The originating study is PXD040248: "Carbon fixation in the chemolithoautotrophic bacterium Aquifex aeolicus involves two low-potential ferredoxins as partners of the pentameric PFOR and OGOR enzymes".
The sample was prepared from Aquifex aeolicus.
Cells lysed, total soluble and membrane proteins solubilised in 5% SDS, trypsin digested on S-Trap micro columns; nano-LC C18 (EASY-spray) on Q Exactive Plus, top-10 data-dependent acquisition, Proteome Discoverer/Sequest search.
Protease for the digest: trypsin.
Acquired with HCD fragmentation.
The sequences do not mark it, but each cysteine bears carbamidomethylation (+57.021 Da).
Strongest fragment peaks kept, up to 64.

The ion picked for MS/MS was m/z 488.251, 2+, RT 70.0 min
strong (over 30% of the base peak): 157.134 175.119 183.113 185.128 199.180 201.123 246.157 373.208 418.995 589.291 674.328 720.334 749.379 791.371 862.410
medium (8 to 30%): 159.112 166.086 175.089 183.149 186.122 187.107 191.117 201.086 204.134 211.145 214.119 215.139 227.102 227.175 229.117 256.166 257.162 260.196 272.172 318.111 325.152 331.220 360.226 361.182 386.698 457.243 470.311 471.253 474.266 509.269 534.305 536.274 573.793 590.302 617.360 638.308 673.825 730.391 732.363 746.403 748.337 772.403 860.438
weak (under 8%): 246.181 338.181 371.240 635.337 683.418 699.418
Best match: LAAMDIDAR (firm)
Monoisotopic mass: 974.4855 Da; Intensity explained: 36%; From protein: Malate dehydrogenase 1 (mdh1, O67655); Peptide ends: one end was not made by the enzyme
Assignments: 157.134: a2; 175.119: y1; 185.128: b2; 246.157: y2; 256.166: b3; 318.111: internal-AMD; 361.182: y3; 457.243: y4-NH3; 474.266: y4; 589.291: y5; 720.334: y6; 791.371: y7; 862.410: y8